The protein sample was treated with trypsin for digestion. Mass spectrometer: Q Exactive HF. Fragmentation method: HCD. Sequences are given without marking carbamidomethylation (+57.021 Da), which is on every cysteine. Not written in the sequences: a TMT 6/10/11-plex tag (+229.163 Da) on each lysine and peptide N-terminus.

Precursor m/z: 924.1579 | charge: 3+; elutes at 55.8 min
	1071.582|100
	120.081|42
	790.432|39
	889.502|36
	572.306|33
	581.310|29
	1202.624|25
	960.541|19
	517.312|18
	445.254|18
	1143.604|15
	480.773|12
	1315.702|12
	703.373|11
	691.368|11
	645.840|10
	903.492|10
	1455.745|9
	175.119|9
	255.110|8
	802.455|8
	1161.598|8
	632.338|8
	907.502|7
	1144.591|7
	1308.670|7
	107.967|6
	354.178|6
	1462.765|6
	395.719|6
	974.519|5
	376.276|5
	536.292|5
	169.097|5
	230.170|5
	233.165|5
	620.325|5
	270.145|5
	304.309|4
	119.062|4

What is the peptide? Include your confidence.
1. FQDAVVANSFFIMPATVADATAVR, 99%

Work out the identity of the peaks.
1071.582 → y11
120.081 → imm(F)
790.432 → b5
889.502 → b6
1202.624 → y12
960.541 → b7
517.312 → y5
1143.604 → b9-18
1315.702 → y13
703.373 → y7
691.368 → b4
903.492 → y9
1455.745 → b11
175.119 → y1
802.455 → y8
1161.598 → b9
632.338 → y6
1144.591 → b9-17
1308.670 → b10
1462.765 → y14
974.519 → y10
536.292 → y11^2+
169.097 → PA internal
230.170 → cleaved tag
620.325 → b3
270.145 → PAT internal

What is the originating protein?
E3 ubiquitin-protein ligase UBR4 (Ubr4, Q2TL32), residues 273 to 296 (not unique: other genes encoding it, 1).

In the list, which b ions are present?
b3, b4, b5, b6, b7, b9, b10 and b11.

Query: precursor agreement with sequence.
Calculated m/z: 924.1527; error: +5.6 ppm.

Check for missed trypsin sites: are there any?
Zero missed sites.